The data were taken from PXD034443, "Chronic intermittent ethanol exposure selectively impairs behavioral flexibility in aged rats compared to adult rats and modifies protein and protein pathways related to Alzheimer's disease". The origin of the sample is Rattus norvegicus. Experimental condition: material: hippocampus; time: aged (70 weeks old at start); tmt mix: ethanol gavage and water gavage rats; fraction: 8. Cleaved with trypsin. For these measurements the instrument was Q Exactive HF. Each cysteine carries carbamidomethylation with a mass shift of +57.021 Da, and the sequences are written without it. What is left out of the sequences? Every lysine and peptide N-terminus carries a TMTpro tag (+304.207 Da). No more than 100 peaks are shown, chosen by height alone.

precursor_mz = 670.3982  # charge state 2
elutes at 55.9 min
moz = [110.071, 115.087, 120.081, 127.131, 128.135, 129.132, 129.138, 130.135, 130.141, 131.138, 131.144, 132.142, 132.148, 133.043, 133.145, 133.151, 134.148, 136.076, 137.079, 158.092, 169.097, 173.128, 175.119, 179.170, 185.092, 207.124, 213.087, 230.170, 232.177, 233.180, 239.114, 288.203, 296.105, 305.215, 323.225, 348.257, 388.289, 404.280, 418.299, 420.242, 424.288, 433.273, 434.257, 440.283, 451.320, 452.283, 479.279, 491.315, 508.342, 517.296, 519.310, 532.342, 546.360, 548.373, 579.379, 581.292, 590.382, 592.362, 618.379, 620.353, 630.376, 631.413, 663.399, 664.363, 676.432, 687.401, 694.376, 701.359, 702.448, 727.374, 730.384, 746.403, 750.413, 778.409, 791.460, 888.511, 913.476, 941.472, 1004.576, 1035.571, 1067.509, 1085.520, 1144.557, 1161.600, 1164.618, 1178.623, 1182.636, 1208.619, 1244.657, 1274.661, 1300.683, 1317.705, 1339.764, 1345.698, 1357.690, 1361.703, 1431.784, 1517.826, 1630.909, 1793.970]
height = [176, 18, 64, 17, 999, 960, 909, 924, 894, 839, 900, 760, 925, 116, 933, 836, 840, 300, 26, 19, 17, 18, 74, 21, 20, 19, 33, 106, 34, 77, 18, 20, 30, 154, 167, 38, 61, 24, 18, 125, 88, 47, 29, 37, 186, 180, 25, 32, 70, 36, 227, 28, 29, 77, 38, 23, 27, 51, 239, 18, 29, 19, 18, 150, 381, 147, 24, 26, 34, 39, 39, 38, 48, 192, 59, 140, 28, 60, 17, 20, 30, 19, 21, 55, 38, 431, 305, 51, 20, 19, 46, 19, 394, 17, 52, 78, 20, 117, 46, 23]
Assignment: FPDPAGK
Estimated confidence: very strong
PTMs: only the fixed ones
Monoisotopic mass: 1338.7793 Da
Precursor error: +1.9 ppm
Share of listed intensity explained: 71%
Bond coverage: 6 of 6
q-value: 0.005
Organism: Rattus norvegicus
Fragment assignments: 120.081 imm(F), 127.131 reporter, 128.135 reporter, 129.132 reporter, 129.138 reporter, 130.135 reporter, 130.141 reporter, 131.138 reporter, 131.144 reporter, 132.142 reporter, 132.148 reporter, 133.145 reporter, 133.151 reporter, 134.148 reporter, 305.215 intact tag, 424.288 a1, 451.320 y1, 452.283 b1, 491.315 y2-NH3, 508.342 y2, 579.379 y3, 664.363 b3, 676.432 y4, 791.460 y5, 888.511 y6